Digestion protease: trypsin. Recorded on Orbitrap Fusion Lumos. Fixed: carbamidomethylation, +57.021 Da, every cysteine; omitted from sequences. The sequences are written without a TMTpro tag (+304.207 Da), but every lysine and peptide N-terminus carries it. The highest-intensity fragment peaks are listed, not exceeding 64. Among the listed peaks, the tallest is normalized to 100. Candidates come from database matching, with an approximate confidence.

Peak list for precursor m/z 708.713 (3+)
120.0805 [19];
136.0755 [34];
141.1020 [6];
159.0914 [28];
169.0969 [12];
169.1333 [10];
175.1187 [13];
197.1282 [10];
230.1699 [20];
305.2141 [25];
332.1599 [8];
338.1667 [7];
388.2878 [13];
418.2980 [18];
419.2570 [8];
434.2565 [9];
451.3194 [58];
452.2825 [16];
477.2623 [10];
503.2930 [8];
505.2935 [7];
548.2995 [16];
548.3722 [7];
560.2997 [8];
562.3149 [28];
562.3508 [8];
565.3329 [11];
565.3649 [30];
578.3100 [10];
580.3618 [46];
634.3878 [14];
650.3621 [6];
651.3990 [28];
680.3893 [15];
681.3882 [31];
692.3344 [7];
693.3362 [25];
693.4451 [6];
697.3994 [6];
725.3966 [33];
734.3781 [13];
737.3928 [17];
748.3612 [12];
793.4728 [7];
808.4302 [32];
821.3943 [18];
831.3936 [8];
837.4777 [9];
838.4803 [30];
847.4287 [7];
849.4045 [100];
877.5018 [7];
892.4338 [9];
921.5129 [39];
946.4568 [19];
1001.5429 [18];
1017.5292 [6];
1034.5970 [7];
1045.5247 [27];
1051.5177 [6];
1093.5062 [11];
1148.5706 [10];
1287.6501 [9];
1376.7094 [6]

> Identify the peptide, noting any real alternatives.
NEWDPVIEWAEK
Chance of being right: 0.99

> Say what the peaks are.
b4 (849.4045) | y1 (451.3194) | y2 (580.3618) | y3 (651.3990) | immonium W (159.0914) | b6 (1045.5247) | intact tag (305.2141) | b5 (946.4568) | b2 (548.2995) | b3 (734.3781) | y4 (837.4777) | b8 (1287.6501) | b4-H2O (831.3936) | y2-H2O (562.3508) | b1 (419.2570) | a6 (1017.5292)
Likely interfering peptide: GDTDQASNILASFGLSAR [z=3] - y1 (175.1187) | b2 (477.2623) | y5 (503.2930) | b3 (578.3100) | y6 (650.3621) | b4 (693.3362) | y7 (737.3928) | y8 (808.4302) | b5 (821.3943) | b6 (892.4338) | y9 (921.5129) | y10 (1034.5970) | b8 (1093.5062)